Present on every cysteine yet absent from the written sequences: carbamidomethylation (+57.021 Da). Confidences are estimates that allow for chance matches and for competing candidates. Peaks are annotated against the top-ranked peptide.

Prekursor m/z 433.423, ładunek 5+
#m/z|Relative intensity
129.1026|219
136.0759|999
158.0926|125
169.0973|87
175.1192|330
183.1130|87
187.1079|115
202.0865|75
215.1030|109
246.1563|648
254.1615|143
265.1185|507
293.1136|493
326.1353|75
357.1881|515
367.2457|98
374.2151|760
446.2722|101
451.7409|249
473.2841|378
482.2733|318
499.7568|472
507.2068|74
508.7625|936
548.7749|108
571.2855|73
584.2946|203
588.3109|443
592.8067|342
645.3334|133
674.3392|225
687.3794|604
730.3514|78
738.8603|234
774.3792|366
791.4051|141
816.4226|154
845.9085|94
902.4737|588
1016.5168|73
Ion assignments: y1 +R (175.1192), y2 +A (246.1563), y3 +Q (374.2151), y4 +V (473.2841), y5 +D (588.3109), y6 +V (687.3794), y7 +E (816.4226), b2 +RP (254.1615), b3 +L (367.2457), b4 +D (482.2733), b5 +Y (645.3334), b6 +E (774.3792), b7 +K (902.4737), b7^2 (451.7409), b8 +N (1016.5168), b8^2 (508.7625), b10^2 +PA (592.8067), b11^2 +Y (674.3392), b12^2 +E (738.8603), b14^2 +VD (845.9085), y1-17 (158.0926), y3-17 (357.1881), y5-17 (571.2855), b8-18^2 (499.7568), b9-17^2 (548.7749), b10-17^2 (584.2946), b12-17^2 (730.3514), internal PA (169.0973), internal VD-28 (187.1079), internal VD (215.1030), internal YE-28 (265.1185), internal YE (293.1136), internal YEVD (507.2068), Imm-Y (136.0759)
Putative peptide: RPLDYEKNPAYEVDVQAR
Confidence: high
Alternatives: none in contention
Modifications: none
Theoretical neutral mass: 2162.0756 Da
Share of listed intensity explained: 94%
Taxon: Homo sapiens
Neutral mass: 2162.079 Da
Order not shown by the fragments: R1-P2, P9-A10

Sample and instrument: Taxon: Homo sapiens. Protein digestion was performed with trypsin. The fragmentation method was HCD.